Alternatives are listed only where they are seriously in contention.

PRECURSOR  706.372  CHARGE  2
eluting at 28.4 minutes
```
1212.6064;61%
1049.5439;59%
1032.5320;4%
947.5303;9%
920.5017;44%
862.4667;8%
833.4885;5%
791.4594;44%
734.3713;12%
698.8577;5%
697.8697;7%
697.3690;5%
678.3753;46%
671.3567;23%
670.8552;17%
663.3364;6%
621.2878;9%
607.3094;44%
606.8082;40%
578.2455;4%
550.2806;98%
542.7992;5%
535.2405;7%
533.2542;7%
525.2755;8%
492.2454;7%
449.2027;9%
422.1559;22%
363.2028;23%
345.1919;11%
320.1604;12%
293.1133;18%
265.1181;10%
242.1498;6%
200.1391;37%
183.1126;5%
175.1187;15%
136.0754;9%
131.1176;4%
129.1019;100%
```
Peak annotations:
175.1187 y1+
550.2806 y4+
678.3753 y5+
791.4594 y6+
920.5017 y7+
1049.5439 y8+
525.2755 y8++
1212.6064 y9+
606.8082 y9++
670.8552 y10++
200.1391 b2+
363.2028 b3+
492.2454 b4+
621.2878 b5+
734.3713 b6+
862.4667 b7+
533.2542 y4-NH3+
183.1126 b2-NH3+
345.1919 b3-H2O+
697.3690 p-H2O++
265.1181 int YE-CO
293.1133 int YE
422.1559 int YEE
535.2405 int YEEL
136.0754 Imm-Y
607.3094 y9++ iso1
671.3567 y10++ iso1
697.8697 p-H2O++ iso1
Hits:
#1 AKYEELKPMFR [99%]
Modifications: none | Calculated monoisotopic mass: 1410.7330 Da | Share of listed intensity explained: 80% | Bond coverage: 8 of 10 | Order not fixed by the main ion series: P8-F10

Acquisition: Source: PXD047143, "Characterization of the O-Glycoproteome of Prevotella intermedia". Sample: Prevotella intermedia ATCC 25611 = DSM 20706. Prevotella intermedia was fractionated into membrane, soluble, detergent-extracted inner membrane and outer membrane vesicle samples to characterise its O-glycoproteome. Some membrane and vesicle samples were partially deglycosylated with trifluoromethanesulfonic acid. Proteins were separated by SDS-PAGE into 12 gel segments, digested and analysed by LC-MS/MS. Conditions of this sample: strain: ATCC 25611. The proteins were cleaved with trypsin. MS/MS acquired on Orbitrap Fusion Lumos.